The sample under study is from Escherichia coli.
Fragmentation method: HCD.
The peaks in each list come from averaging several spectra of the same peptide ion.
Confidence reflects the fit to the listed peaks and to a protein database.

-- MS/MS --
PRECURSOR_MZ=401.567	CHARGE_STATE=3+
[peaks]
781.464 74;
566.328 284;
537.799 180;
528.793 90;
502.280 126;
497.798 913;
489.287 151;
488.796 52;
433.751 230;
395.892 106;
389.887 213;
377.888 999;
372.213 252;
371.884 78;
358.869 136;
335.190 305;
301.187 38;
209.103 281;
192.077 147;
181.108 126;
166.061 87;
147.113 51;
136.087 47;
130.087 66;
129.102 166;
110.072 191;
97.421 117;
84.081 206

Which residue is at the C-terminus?
K, lysine.

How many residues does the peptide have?
The peptide has 11 residues.

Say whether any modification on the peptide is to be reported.
Nope.

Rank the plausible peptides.
AHGRPVRQPGK
Conf.: 0.99
Alternatives: none in contention

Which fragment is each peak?
147.11 [y1], 301.19 [y3], 781.46 [y7], 497.80 [y9^2], 566.33 [y10^2], 377.89 [y10^3], 209.10 [b2], 528.79 [b10^2], 129.10 [y1-H2O], 130.09 [y1-NH3], 489.29 [y9-NH3^2], 181.11 [a2], 395.89 [precursor-NH3^3], 84.08 [imm(K-NH3)], 110.07 [imm(H)]